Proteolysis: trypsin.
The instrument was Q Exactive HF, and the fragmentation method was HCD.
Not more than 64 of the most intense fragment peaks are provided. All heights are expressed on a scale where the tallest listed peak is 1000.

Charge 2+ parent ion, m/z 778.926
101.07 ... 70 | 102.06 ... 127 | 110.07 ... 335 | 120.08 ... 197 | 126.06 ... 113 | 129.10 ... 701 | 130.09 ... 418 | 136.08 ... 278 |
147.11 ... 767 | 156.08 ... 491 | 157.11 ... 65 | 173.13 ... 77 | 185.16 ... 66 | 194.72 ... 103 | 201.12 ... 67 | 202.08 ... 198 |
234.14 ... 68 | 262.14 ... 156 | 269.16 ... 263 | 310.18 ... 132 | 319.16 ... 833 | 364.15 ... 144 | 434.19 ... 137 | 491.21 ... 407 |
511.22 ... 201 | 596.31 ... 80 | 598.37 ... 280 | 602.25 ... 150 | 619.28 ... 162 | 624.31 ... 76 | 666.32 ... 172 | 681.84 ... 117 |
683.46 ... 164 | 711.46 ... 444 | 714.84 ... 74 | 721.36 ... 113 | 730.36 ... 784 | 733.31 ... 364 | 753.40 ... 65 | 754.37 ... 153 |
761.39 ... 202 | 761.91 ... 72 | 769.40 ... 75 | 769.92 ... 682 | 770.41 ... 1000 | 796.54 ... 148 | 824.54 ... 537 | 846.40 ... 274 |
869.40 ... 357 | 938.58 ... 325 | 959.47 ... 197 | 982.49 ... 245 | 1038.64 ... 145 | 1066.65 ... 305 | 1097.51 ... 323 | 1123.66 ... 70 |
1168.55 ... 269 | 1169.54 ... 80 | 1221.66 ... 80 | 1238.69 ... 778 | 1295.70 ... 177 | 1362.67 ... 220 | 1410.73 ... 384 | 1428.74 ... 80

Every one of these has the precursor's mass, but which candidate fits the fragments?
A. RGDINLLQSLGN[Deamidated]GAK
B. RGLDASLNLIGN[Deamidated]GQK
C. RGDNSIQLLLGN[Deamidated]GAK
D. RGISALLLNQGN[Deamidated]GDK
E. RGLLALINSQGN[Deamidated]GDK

D, i.e. RGISALLLNQGN[Deamidated]GDK. Matched b and y ions by option: 2 for A, 2 for B, 2 for C, 18 for D and 12 for E.

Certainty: confident
Ion assignments: prec-NH3++ 770.41 | y(3)+ 319.16 | b(12)+ 1238.69 | y(1)+ 147.11 | y(1)-H2O+ 129.10 | prec-H2O++ 769.92 | b(8)+ 824.54 | b(7)+ 711.46 | y(1)-NH3+ 130.09 | y(5)+ 491.21 | b(14)+ 1410.73 | y(7)+ 733.31 | b(9)+ 938.58 | b(10)+ 1066.65 | b(6)+ 598.37 | y(8)+ 846.40 | y(9)+ 959.47 | b(13)+ 1295.70 | a(7)+ 683.46 | y(6)+ 619.28 | y(2)+ 262.14 | y(6)-NH3+ 602.25 | a(8)+ 796.54 | a(10)+ 1038.64 | y(4)+ 434.19 | b(12)-NH3+ 1221.66 | internal-IS-CO 173.13 | imm. Q 101.07 | b(11)+ 1123.66 | internal-IS 201.12